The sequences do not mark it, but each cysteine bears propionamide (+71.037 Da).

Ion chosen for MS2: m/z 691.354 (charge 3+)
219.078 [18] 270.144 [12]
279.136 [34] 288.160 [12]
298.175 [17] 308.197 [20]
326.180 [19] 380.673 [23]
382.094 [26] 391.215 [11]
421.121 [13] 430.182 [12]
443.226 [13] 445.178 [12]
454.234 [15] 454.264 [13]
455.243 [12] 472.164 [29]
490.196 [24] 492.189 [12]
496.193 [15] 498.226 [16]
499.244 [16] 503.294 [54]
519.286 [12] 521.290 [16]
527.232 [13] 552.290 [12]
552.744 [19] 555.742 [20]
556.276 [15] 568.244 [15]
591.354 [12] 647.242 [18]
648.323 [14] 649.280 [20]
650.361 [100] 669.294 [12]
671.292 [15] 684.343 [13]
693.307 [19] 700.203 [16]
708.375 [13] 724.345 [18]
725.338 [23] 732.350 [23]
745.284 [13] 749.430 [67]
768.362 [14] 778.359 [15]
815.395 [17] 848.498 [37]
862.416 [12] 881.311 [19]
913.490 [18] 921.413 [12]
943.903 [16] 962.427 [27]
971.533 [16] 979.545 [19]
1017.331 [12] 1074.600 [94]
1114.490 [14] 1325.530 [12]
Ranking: {"SISMTTFTEPEVVFLQSR": "90%"}
PTMs: none
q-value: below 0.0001
Precursor neutral mass: 2071.040 Da
Residues the ladder does not order: S1-S3, M4-F7, T8-E9, P10-E11, L15-R18
Peak assignments: b3-H2O 270.144; b3 288.160; y4 503.294; y5 650.361; y6 749.430; b7 768.362; y7 848.498; y9 1074.600

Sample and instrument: Organism: Homo sapiens. Conditions of this sample: material: cerebral cortex; clinical group: chronic traumatic encephalopathy; extract: sarkosyl-insoluble fraction. The protease used was trypsin. Instrument of acquisition: timsTOF Pro.